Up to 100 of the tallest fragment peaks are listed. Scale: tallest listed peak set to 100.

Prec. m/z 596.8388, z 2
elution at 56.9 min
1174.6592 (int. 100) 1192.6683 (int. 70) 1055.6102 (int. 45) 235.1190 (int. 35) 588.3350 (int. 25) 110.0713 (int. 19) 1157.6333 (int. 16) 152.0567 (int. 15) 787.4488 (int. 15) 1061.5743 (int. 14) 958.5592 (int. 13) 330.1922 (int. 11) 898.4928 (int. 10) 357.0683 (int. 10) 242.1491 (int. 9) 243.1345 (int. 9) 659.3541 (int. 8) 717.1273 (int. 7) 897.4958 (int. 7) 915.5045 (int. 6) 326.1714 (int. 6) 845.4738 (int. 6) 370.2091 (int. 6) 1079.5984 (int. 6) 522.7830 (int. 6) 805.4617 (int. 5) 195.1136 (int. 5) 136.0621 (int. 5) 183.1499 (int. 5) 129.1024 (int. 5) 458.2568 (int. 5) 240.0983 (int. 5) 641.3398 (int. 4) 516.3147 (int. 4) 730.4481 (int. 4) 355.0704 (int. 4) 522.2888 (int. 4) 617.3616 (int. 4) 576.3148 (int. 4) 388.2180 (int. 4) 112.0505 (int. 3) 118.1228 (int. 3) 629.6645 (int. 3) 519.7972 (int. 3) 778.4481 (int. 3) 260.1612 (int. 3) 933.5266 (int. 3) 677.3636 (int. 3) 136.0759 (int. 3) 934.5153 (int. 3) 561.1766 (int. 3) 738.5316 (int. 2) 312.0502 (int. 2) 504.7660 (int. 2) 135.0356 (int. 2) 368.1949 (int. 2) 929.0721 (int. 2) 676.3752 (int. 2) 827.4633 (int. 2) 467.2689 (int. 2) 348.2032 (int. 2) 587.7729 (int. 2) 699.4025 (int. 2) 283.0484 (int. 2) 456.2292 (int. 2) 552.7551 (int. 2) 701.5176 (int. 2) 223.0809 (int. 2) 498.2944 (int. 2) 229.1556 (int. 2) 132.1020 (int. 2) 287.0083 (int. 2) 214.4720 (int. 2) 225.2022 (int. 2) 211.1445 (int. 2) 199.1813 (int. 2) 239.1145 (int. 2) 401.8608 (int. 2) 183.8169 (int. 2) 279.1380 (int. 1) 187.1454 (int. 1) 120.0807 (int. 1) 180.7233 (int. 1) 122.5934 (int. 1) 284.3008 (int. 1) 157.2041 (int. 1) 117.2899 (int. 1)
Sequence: HPLNLTKEQL (99%)
Chemical formula: C53H89N15O16; Calculated mass: 1191.6612 Da; Mass error: +1.6 ppm; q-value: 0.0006; Protein match: Phospholipid-transporting ATPase ABCA7 (ABCA7, Q8IZY2); Residues: 1515-1524; Species: Homo sapiens; Order taken from the database: N4-T6, K7-E8
Peak assignments: immonium H at 110.0713; y1 at 132.1020; b2 at 235.1190; y2-18 at 242.1491; y2-17 at 243.1345; y2 at 260.1612; b3-18 at 330.1922; b3 at 348.2032; b8-18(2+) at 458.2568; y9-17(2+) at 519.7972; b9-18(2+) at 522.2888; b9-17(2+) at 522.7830; b6-17 at 659.3541; b6 at 676.3752; b7-17 at 787.4488; y7-18 at 827.4633; y7 at 845.4738; b8-18 at 915.5045; y8 at 958.5592; y9 at 1055.6102; b9 at 1061.5743; precursor at 1192.6683

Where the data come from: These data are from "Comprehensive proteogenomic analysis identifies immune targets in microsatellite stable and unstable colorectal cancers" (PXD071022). This one is from Homo sapiens. Sample conditions: material: primary tumor tissue (rectum); clinical group: rectum adenocarcinoma; extract: HLA class I peptides (W6/32 immunoprecipitation). Proteolytic digestion was not part of the sample preparation. Measured on Orbitrap Ascend.